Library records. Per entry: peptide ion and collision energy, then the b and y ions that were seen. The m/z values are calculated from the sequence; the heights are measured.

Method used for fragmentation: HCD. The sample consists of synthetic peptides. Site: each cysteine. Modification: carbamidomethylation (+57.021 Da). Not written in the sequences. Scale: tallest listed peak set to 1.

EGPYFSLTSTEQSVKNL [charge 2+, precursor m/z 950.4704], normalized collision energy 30
1306.685=1.00 <y12>
374.240=0.82 <y3>
1106.569=0.69 <y10>
1005.521=0.42 <y9>
1453.753=0.40 <y13>
1219.653=0.36 <y11>
560.340=0.26 <y5>
594.256=0.22 <b5>
918.489=0.18 <y8>
246.145=0.17 <y2>
447.187=0.17 <b4>
688.399=0.15 <y6>
473.308=0.15 <y4>
284.124=0.15 <b3>
857.438=0.13 <y15^2+>
817.441=0.12 <y7>
794.372=0.09 <b7>
187.071=0.07 <b2>
1616.817=0.07 <y14>
895.420=0.06 <b8>
681.288=0.06 <b6>
1340.600=0.06 <b12>
982.452=0.03 <b9>
884.923=0.03 <b16^2+>
1427.633=0.03 <b13>

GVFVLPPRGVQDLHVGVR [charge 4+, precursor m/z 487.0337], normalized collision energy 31
715.405=1.00 <y13^2+>
477.272=0.57 <y13^3+>
771.947=0.45 <y14^2+>
514.967=0.36 <y14^3+>
666.878=0.22 <y12^2+>
430.277=0.20 <y4>
340.714=0.17 <y6^2+>
284.172=0.16 <y5^2+>
304.166=0.11 <b3>
331.209=0.10 <y3>
567.336=0.10 <y5>
157.097=0.10 <b2>
680.420=0.10 <y6>
821.481=0.06 <y15^2+>
175.119=0.05 <y1>
403.234=0.03 <b4>
795.447=0.02 <y7>
618.352=0.02 <y11^2+>
597.013=0.02 <y16^3+>
1079.596=0.02 <y10>
444.921=0.02 <y12^3+>
547.990=0.01 <y15^3+>
516.318=0.01 <b5>
398.227=0.01 <y7^2+>
540.301=0.01 <y10^2+>
274.187=0.01 <y2>

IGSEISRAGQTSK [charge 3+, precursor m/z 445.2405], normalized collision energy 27
610.815=1.00 <y12^2+>
582.304=0.27 <y11^2+>
538.788=0.05 <y10^2+>
474.267=0.04 <y9^2+>
171.113=0.03 <b2>
234.145=0.02 <y2>
417.725=0.02 <y8^2+>
834.443=0.02 <y8>
147.113=0.01 <y1>
335.193=0.01 <y3>
947.527=0.01 <y9>
591.310=0.01 <y6>
258.145=0.01 <b3>
520.273=0.01 <y5>
587.304=0.01 <b6>
387.187=0.01 <b4>

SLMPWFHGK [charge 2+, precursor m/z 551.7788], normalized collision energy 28
771.394=1.00 <y6>
201.123=0.55 <b2>
386.200=0.30 <y6^2+>
451.721=0.26 <y7^2+>
902.434=0.22 <y7>
147.113=0.13 <y1>
488.262=0.08 <y4>
341.193=0.08 <y3>
674.341=0.06 <y5>
332.164=0.05 <b3>
204.134=0.04 <y2>

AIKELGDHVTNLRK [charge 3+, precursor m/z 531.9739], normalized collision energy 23
705.397=1.00 <y12^2+>
641.349=0.60 <y11^2+>
631.389=0.36 <y5>
434.262=0.30 <y7^2+>
482.267=0.30 <b9^2+>
520.286=0.29 <y9^2+>
576.828=0.29 <y10^2+>
432.732=0.25 <b8^2+>
185.128=0.19 <b2>
147.113=0.14 <y1>
730.457=0.12 <y6>
727.398=0.09 <b7>
442.266=0.08 <b4>
724.404=0.08 <b13^2+>
530.341=0.07 <y4>
555.350=0.06 <b5>
365.732=0.05 <y6^2+>
864.457=0.04 <b8>
313.223=0.04 <b3>

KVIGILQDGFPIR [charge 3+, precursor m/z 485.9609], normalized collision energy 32
385.256=1.00 <y3>
511.360=0.74 <b5>
589.346=0.54 <y5>
704.373=0.52 <y6>
624.444=0.20 <b6>
193.132=0.18 <y3^2+>
175.119=0.17 <y1>
532.324=0.14 <y4>
832.431=0.12 <y7>
341.255=0.11 <b3>
398.276=0.11 <b4>
288.203=0.06 <y2>
924.551=0.04 <b9>
228.171=0.04 <b2>
266.666=0.03 <y4^2+>
752.503=0.02 <b7>
312.726=0.02 <b6^2+>
416.719=0.02 <y7^2+>
945.515=0.01 <y8>
867.530=0.01 <b8>
473.261=0.01 <y8^2+>
434.269=0.01 <b8^2+>
376.755=0.01 <b7^2+>
1071.620=0.01 <b10>
1115.621=0.01 <y10>
462.779=0.01 <b9^2+>

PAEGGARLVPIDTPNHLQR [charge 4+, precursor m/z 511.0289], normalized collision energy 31
433.236=1.00 <y7^2+>
382.712=0.66 <y6^2+>
764.416=0.66 <y6>
648.685=0.51 <y18^3+>
426.240=0.48 <b9^2+>
625.006=0.40 <y17^3+>
169.097=0.40 <b2>
553.320=0.39 <y4>
416.262=0.38 <y3>
667.363=0.30 <y5>
851.473=0.26 <b9>
588.822=0.24 <b12^2+>
277.164=0.23 <y4^2+>
980.491=0.22 <y8>
595.817=0.21 <y10^2+>
581.992=0.17 <y16^3+>
175.119=0.17 <y1>
303.178=0.16 <y2>
376.706=0.15 <b8^2+>
474.767=0.14 <b10^2+>
865.464=0.12 <y7>
298.140=0.11 <b3>
334.185=0.11 <y5^2+>
872.484=0.08 <y16^2+>
320.164=0.06 <b7^2+>
490.749=0.06 <y8^2+>
752.405=0.06 <b8>
639.346=0.05 <b13^2+>
547.291=0.05 <y9^2+>
531.309=0.04 <b11^2+>
1093.575=0.04 <y9>
1176.637=0.02 <b12>
1190.628=0.02 <y10>
397.547=0.02 <y10^3+>
1277.685=0.02 <b13>

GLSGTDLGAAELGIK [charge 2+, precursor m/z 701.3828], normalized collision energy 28
758.441=1.00 <y8>
871.525=0.33 <y9>
986.552=0.33 <y10>
644.325=0.24 <b7>
171.113=0.22 <b2>
1144.621=0.22 <y12>
1231.653=0.20 <y13>
630.382=0.18 <y6>
147.113=0.18 <y1>
258.145=0.17 <b3>
1087.599=0.16 <y11>
616.330=0.15 <y13^2+>
317.218=0.13 <y3>
531.241=0.09 <b6>
559.345=0.06 <y5>
430.302=0.06 <y4>
416.214=0.04 <b5>
672.872=0.04 <y14^2+>
260.197=0.03 <y2>
315.166=0.03 <b4>

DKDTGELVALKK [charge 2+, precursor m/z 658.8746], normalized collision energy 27
1073.620=1.00 <y10>
601.361=0.70 <y11^2+>
958.593=0.54 <y9>
359.156=0.41 <b3>
244.129=0.39 <b2>
857.545=0.39 <y8>
1042.542=0.32 <b10>
275.208=0.30 <y2>
147.113=0.29 <y1>
459.329=0.28 <y4>
929.457=0.18 <b9>
460.204=0.18 <b4>
671.481=0.16 <y6>
1170.636=0.16 <b11>
388.292=0.12 <y3>
558.397=0.11 <y5>
759.352=0.11 <b7>
646.268=0.10 <b6>
537.314=0.09 <y10^2+>
800.524=0.08 <y7>
517.225=0.04 <b5>
465.232=0.03 <b9^2+>
479.800=0.02 <y9^2+>

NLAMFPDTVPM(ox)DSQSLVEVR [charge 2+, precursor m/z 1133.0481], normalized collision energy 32
299.171=1.00 <b3>
1276.620=0.71 <y11>
228.134=0.57 <b2>
1688.816=0.37 <y15>
917.505=0.30 <y8>
430.212=0.25 <b4>
638.814=0.16 <y11^2+>
403.230=0.12 <y3>
274.187=0.10 <y2>
175.119=0.08 <y1>
502.298=0.07 <y4>
702.414=0.06 <y6>
1375.689=0.05 <y12>
989.476=0.05 <b9>

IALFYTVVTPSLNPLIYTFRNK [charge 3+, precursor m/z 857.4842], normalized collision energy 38
185.128=1.00 <b2>
1151.657=0.61 <y9>
828.436=0.42 <y6>
1562.869=0.41 <y13>
298.213=0.40 <b3>
1265.700=0.28 <y10>
941.520=0.27 <y7>
261.156=0.21 <y2>
665.373=0.17 <y5>
781.938=0.16 <y13^2+>
1663.917=0.12 <y14>
576.332=0.08 <y9^2+>
1465.816=0.08 <y12>
564.325=0.06 <y4>
832.462=0.06 <y14^2+>
417.257=0.05 <y3>
1054.604=0.05 <y8>
633.354=0.05 <y10^2+>
147.113=0.05 <y1>
1762.985=0.04 <y15>